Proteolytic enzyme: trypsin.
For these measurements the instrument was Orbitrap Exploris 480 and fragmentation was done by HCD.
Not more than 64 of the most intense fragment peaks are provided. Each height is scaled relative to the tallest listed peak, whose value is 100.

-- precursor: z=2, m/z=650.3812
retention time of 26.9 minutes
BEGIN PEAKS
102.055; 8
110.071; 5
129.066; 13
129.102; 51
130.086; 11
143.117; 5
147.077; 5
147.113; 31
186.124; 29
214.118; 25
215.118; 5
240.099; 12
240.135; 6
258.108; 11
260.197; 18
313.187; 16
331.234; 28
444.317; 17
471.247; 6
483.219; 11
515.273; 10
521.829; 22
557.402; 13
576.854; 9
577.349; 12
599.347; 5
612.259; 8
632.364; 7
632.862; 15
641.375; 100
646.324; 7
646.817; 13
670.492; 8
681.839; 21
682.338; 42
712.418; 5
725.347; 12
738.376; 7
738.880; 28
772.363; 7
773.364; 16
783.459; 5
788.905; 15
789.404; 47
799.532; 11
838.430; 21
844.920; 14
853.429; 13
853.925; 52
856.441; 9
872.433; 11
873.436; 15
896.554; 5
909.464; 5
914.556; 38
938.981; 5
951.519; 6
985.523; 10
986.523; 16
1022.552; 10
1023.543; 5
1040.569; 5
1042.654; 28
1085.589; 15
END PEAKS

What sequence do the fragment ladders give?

Neutral mass 1298.748 Da (precursor m/z 650.3812, 2+).

y ladder (C-terminus first), start = water + proton (19.018):
y1 147.113: +128.095 = K
y2 260.197: +113.084 = L/I
y3 331.234: +71.037 = A
y4 444.317: +113.083 = L/I
y5 557.402: +113.085 = L/I
y6 670.492: +113.090 = L/I
y7 799.532: +129.040 = E
y8 914.556: +115.024 = D
y9 1042.654: +128.098 = K
The gap from the last y ion to the whole peptide (MH+) is 257.10, which corresponds to tentatively A + W, or E + Q, order unknown

b fragments, read from the N-terminus, starting with one proton (1.007):
b2 258.108: +257.101 = tentatively A + W, or E + Q, order unknown
b? 856.441: +598.333 = a gap of unknown composition
b? 1040.569: +184.128 = tentatively A + L/I, order unknown
Interval from the last b ion to the full peptide (MH+ less H2O): 241.18 = tentatively K + L/I, order unknown

So far the sequence reads [257.101]KDELLLALK, with masses in place of the unread parts. L = Leu or Ile.

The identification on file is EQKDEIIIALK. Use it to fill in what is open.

EQ accounts for the 257.101 gap (calc. 257.101).
Calculated mass 1298.745 Da; observed 1298.748 Da.

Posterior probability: 0.99
Fragment ions:
a(1)	102.055
y(1)-H2O	129.102
y(1)-NH3	130.086
y(1)	147.113
b(2)-H2O	240.099
b(2)	258.108
y(2)	260.197
y(3)	331.234
y(4)	444.317
DEII internal	471.247
b(4)-H2O	483.219
y(9)++	521.829
y(5)	557.402
y(10)-H2O++	576.854
y(10)-NH3++	577.349
b(5)-H2O	612.259
prec-H2O++	641.375
y(6)	670.492
b(6)-H2O	725.347
y(7)	799.532
b(7)-H2O	838.430
b(7)	856.441
y(8)-H2O	896.554
y(8)	914.556
b(8)-H2O	951.519
b(9)-H2O	1022.552
b(9)-NH3	1023.543
b(9)	1040.569
y(9)	1042.654